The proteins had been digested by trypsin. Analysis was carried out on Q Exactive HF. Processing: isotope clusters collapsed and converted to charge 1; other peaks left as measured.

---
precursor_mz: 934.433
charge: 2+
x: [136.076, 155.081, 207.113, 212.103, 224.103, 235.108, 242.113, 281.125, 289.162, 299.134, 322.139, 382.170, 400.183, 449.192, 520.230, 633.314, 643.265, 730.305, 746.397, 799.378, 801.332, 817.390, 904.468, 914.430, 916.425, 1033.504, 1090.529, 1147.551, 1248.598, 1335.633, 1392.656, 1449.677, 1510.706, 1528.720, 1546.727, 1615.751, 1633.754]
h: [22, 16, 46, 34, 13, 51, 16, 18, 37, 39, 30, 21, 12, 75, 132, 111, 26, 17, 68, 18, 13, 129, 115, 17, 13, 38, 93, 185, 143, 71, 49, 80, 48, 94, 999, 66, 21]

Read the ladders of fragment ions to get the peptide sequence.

The precursor ion at m/z 934.433 carries charge 2+, so its neutral mass is 1866.851 Da.

y series, read from the C-terminus, starting from water plus a proton (19.018):
y? 289.162: +270.144 = tentatively N + R, order unknown
y? 449.192: +160.030 = C(+57.02)
y? 520.230: +71.038 = A
y? 633.314: +113.084 = L/I
y? 746.397: +113.083 = L/I
y? 904.468: +158.071 = tentatively A + S, or G + T, order unknown
y? 1033.504: +129.036 = E
y? 1090.529: +57.025 = G
y? 1147.551: +57.022 = G
y? 1248.598: +101.047 = T
y? 1335.633: +87.035 = S
y? 1392.656: +57.023 = G
y? 1449.677: +57.021 = G
y? 1546.727: +97.050 = P
y? 1633.754: +87.027 = S
The gap from the last y ion to the whole peptide (MH+) is 234.10, which corresponds to tentatively A + Y, or F + S, or H + P, order unknown

Start at 1.007 (a proton) and follow the b series from the N-terminus:
b2 235.108: +234.101 = tentatively A + Y, or F + S, or H + P, order unknown
b3 322.139: +87.031 = S

Reading, N- to C-terminus: [gap 234.101]SPGGSTGGE[gap 158.071]LLAC(cam)[gap 270.144] (unresolved stretches are given as masses). L is written for L/I.

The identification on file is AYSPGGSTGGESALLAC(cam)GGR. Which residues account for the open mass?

234.101 = AY (calculated 234.100)
158.071 = SA (calculated 158.069)
270.144 = GGR (calculated 270.144)
Calculated mass 1866.853 Da; observed 1866.851 Da.

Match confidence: confident, 99%
Labelled peaks: 1546.73 is y17; 1147.55 is y12; 1248.60 is y13; 520.23 is y5; 817.39 is y18 2+; 904.47 is y9; 633.31 is y6; 1528.72 is y17-H2O; 1090.53 is y11; 1449.68 is y16; 449.19 is y4; 1335.63 is y14; 746.40 is y7; 1615.75 is y18-H2O; 235.11 is b2; 1392.66 is y15; 207.11 is a2; 299.13 is internal SPGG; 1033.50 is y10; 289.16 is y3; 212.10 is internal PGG; 322.14 is b3; 136.08 is Y immonium; 1633.75 is y18; 155.08 is internal PG; 242.11 is internal SPG; 224.10 is internal SPG-H2O; 400.18 is internal PGGST